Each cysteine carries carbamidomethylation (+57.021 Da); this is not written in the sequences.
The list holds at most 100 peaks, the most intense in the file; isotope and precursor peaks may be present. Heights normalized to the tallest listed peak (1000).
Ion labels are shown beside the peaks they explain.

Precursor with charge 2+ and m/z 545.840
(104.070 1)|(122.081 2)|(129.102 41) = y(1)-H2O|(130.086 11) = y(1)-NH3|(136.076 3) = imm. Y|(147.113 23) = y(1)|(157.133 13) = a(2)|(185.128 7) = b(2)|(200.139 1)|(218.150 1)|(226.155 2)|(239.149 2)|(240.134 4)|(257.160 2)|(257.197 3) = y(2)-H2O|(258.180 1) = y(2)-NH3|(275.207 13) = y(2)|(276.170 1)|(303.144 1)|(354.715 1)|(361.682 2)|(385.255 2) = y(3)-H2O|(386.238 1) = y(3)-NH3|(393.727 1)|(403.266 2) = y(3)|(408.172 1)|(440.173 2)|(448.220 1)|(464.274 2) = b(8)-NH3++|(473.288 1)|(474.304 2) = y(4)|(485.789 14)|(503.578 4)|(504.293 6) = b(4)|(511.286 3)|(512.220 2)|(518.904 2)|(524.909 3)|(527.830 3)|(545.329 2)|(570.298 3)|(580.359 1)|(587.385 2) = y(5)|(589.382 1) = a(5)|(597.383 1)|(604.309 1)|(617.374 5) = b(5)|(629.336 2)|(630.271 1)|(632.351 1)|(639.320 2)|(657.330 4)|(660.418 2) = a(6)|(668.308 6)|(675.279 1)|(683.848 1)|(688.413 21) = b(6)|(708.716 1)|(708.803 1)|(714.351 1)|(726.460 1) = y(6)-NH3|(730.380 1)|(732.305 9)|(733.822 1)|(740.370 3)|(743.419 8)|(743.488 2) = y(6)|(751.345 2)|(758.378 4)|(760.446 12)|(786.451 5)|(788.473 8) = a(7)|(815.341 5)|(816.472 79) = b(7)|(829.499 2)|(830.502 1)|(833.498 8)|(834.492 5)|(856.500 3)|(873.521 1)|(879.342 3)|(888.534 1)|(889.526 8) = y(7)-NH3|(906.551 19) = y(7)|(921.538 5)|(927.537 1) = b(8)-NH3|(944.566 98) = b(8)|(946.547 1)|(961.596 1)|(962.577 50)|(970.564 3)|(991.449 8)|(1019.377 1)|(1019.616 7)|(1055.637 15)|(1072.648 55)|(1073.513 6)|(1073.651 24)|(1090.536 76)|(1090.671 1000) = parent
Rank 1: ALYRLAQKK
Posterior probability: 99%
Could also be: none found
Calculated mass: 1089.6659 Da | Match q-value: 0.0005 | Measured neutral mass: 1089.665 Da

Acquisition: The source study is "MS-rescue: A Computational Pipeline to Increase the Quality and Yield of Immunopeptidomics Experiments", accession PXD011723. organism=Homo sapiens. Undigested sample; no protease applied. The experiment used Orbitrap Fusion Lumos as its mass spectrometer.